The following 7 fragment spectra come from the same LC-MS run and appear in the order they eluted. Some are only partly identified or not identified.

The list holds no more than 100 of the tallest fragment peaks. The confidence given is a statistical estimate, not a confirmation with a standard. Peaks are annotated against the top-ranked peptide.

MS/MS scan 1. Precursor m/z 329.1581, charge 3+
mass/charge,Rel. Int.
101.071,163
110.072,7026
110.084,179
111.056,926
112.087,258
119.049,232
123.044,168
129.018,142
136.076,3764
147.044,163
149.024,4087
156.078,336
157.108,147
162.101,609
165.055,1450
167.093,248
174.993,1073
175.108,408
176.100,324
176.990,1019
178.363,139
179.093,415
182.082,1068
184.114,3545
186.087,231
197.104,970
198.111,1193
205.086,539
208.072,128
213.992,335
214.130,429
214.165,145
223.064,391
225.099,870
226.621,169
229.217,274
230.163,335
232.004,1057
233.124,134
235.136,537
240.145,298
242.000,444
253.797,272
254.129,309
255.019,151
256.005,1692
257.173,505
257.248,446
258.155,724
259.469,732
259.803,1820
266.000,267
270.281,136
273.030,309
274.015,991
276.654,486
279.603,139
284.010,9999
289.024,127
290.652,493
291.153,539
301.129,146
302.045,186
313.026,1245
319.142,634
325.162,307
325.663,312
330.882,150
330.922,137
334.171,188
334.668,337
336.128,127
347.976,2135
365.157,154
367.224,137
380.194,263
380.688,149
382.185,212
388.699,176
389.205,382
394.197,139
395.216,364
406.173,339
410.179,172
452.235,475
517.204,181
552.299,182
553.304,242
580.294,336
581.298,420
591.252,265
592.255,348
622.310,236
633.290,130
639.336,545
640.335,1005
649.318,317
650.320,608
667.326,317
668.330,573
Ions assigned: 182.082 y1; 319.142 y2; 406.173 y3; 591.252 y5; 258.155 b2; 395.216 b3; 198.111 b3^2+; 452.235 b4; 226.621 b4^2+; 580.294 b5; 290.652 b5^2+; 667.326 b6; 334.171 b6^2+; 301.129 y2-18; 517.204 y4-17; 240.145 b2-18; 649.318 b6-18; 325.162 b6-18^2+; 230.163 a2; 367.224 a3; 552.299 a5; 639.336 a6; 410.179 int. HGQS; 101.071 imm. Q; 110.072 imm. H; 112.087 imm. R-17; 136.076 imm. Y
Peptide: RTHGQSHY
Reliability: 90%

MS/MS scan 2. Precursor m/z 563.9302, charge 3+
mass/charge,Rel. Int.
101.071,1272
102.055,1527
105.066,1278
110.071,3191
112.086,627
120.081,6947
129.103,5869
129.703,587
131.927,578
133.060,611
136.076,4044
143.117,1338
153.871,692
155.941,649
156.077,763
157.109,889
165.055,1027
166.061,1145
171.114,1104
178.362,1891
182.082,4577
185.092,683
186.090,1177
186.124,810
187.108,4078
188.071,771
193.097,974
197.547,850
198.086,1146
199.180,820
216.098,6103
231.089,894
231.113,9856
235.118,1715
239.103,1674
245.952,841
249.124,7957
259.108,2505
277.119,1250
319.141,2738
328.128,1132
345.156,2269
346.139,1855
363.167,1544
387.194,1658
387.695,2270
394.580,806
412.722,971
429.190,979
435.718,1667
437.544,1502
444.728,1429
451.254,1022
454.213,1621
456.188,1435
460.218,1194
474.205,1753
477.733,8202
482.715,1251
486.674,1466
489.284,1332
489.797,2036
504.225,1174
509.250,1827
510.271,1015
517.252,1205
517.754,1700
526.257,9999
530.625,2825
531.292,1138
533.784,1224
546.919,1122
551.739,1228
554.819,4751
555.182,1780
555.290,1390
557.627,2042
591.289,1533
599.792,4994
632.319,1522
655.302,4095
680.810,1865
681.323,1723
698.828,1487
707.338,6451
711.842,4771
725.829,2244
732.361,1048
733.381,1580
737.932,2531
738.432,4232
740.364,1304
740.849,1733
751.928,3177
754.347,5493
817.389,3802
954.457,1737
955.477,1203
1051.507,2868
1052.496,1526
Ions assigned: 182.082 y1; 319.141 y2; 504.225 y4; 632.319 y5; 954.457 y8; 477.733 y8^2+; 1051.507 y9; 526.257 y9^2+; 599.792 y10^2+; 707.338 y12^2+; 277.119 b2; 429.190 y3-18; 655.302 y11-17^2+; 698.828 y12-17^2+; 259.108 b2-18; 346.139 b3-18; 474.205 b4-18; 102.055 a1; 249.124 a2; 345.156 int. FSQ-18; 363.167 int. FSQ; 460.218 int. SQFP; 101.071 imm. Q; 110.071 imm. H; 120.081 imm. F; 136.076 imm. Y
Peptide: EFSQFPHGQKGQHY
Reliability: 99%

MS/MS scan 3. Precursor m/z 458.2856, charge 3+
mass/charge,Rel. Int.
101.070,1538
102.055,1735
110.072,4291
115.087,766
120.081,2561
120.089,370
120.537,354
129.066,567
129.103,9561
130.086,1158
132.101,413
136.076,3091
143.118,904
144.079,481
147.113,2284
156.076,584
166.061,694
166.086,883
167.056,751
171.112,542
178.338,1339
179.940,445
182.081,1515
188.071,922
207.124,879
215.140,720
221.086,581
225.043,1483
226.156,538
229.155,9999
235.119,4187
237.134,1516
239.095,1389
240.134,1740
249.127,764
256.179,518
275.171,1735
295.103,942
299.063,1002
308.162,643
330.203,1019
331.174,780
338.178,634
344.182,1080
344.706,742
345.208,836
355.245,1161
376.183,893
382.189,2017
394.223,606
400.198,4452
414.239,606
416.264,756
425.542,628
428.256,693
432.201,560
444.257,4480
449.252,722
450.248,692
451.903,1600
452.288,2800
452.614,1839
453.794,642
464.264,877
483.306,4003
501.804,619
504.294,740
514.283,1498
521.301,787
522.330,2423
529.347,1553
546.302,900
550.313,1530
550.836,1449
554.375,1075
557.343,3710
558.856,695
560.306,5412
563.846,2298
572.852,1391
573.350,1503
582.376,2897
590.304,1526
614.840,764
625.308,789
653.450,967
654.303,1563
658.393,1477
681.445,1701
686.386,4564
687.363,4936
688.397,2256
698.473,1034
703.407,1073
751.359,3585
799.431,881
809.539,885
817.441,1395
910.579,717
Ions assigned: 132.101 y1; 229.155 y2; 330.203 y3; 256.179 b2; 355.245 b3; 483.306 b4; 582.376 b5; 681.445 b6; 809.539 b7; 453.794 b8^2+; 522.330 b9^2+; 572.852 b10^2+; 449.252 y4-18; 546.302 y5-18; 550.836 y10-17^2+; 120.081 b2-17^2+; 563.846 b10-18^2+; 554.375 a5; 653.450 a6; 452.288 prec-18^3+; 452.614 prec-17^3+; 464.264 int. KPHT; 101.070 imm. Q; 110.072 imm. H; 573.350 b10^2+ M+1
Peptide: RVVQVVKPHTPL
Reliability: 99%

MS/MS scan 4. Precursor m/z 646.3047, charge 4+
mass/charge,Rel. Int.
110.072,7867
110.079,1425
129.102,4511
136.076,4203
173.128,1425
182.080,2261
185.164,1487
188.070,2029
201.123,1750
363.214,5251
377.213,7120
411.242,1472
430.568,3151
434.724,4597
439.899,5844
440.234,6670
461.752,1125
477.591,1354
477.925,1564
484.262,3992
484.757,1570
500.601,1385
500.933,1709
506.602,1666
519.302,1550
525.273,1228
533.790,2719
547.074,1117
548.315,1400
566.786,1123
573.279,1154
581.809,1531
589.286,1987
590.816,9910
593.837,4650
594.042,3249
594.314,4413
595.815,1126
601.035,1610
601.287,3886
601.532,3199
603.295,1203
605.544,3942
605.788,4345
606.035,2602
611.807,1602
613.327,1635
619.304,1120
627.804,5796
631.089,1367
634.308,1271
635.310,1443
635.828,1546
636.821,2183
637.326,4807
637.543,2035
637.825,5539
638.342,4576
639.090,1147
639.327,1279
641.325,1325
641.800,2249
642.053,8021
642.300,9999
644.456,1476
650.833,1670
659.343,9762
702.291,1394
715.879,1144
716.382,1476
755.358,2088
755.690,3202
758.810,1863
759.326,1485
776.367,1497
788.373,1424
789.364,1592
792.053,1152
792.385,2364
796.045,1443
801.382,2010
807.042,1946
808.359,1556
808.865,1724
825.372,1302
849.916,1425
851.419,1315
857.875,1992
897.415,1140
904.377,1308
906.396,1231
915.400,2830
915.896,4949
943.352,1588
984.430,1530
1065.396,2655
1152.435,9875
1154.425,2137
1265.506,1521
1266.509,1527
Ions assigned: no assignments
Peptide: not identified

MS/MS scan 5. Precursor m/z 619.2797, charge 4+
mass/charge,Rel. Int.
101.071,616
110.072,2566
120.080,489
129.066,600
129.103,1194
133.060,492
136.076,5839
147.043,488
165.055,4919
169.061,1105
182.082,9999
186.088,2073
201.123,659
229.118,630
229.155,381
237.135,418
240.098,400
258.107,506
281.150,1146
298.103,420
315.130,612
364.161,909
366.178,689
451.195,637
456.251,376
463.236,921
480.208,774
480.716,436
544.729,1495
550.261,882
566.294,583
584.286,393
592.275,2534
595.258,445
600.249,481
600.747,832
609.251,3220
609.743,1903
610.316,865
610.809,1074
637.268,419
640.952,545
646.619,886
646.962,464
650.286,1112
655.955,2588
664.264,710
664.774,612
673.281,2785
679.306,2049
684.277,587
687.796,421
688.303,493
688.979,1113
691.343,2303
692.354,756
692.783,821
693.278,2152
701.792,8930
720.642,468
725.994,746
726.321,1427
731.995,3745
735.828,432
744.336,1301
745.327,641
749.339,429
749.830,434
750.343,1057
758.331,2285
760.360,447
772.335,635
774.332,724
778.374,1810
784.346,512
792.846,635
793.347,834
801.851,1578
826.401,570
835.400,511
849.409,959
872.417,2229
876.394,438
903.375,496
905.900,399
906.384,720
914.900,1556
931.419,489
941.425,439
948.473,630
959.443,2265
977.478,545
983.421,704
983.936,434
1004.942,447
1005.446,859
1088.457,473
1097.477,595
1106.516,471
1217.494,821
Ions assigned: 182.082 y1; 281.150 y2; 872.417 y7; 959.443 y8; 186.088 b2; 315.130 b3; 637.268 b6; 774.332 b7; 480.208 b9^2+; 1088.457 b10; 544.729 b10^2+; 1217.494 b11; 609.251 b11^2+; 673.281 b12^2+; 701.792 b13^2+; 758.331 b14^2+; 801.851 b15^2+; 914.900 b17^2+; 983.421 b18^2+; 655.955 b18^3+; 688.979 b19^3+; 1097.477 b20^2+; 731.995 b20^3+; 941.425 y8-18; 169.061 b2-17; 298.103 b3-17; 600.249 b11-18^2+; 600.747 b11-17^2+; 664.774 b12-17^2+; 692.783 b13-18^2+; 693.278 b13-17^2+; 749.339 b14-18^2+; 749.830 b14-17^2+; 792.846 b15-18^2+; 793.347 b15-17^2+; 905.900 b17-18^2+; 906.384 b17-17^2+; 201.123 int. LS; 229.118 int. VE; 237.135 int. HV; 240.098 int. QE-18; 258.107 int. QE; 364.161 int. PEH; 366.178 int. EHV; 451.195 int. SPEH; 592.275 int. PEHVE; 691.343 int. PEHVEV; 101.071 imm. Q; 110.072 imm. H; 136.076 imm. Y
Peptide: GQEQGHHGQEEQGLSPEHVEVY
Reliability: 99%

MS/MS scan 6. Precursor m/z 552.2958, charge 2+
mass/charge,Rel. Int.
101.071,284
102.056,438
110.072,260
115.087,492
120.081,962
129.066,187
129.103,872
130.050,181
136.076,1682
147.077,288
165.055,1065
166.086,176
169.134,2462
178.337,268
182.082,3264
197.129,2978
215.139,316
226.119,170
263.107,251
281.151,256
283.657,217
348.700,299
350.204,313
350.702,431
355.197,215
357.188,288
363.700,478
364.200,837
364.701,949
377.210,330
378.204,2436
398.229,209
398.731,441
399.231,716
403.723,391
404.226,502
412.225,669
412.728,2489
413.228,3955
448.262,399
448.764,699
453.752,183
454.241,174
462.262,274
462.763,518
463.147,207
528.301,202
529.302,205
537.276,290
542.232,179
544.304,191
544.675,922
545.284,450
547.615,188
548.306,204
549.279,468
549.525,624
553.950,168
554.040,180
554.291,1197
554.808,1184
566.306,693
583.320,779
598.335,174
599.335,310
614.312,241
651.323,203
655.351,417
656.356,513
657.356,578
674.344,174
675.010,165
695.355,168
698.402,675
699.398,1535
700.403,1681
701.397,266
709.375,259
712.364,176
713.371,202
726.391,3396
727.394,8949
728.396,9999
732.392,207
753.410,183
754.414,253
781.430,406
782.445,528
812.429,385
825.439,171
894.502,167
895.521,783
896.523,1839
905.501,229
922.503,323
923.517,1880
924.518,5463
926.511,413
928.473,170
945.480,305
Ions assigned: 182.082 y1; 281.151 y2; 378.204 y3; 357.188 b3; 598.335 b6; 655.351 b7; 726.391 b8; 363.700 b8^2+; 412.225 b9^2+; 922.503 b10; 709.375 b8-17; 102.056 imm. E; 136.076 imm. Y
Peptide: AERIGAGAPVY
Reliability: 99%

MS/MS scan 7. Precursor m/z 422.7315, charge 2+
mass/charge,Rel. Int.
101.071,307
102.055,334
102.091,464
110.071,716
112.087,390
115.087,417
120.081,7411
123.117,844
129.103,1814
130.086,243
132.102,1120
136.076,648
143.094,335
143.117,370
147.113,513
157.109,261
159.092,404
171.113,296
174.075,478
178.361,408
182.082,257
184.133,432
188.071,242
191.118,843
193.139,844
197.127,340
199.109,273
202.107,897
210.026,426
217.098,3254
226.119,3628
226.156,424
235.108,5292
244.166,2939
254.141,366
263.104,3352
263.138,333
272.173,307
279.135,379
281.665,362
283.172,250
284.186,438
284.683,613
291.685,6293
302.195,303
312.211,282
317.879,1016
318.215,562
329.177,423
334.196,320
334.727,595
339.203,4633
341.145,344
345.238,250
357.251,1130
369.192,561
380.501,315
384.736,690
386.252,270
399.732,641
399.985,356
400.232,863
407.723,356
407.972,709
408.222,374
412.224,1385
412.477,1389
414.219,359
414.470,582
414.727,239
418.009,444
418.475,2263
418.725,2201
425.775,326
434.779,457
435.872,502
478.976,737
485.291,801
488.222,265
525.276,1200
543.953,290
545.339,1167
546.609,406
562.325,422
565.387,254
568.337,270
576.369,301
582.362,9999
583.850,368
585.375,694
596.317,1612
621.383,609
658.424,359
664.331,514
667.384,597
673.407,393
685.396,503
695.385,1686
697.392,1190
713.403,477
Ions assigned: 147.113 y1; 244.166 y2; 357.251 y3; 582.362 y5; 291.685 y5^2+; 697.392 y6; 263.104 b2; 488.222 b4; 129.103 y1-18; 130.086 y1-17; 226.156 y2-18; 283.172 y5-17^2+; 235.108 a2; 414.219 prec-17^2+; 339.203 int. PQI; 341.145 int. DPQ; 101.071 imm. Q; 120.081 imm. F
Peptide: FDPQIPK
Reliability: 98%

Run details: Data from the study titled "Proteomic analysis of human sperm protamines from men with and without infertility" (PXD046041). Source species: Homo sapiens. Sample details: material: sperm; extract: acid-extracted protamines, gel bands of protamine 1 and 2. For digestion, chymotrypsin was used. The measurements were made on Orbitrap Fusion Lumos.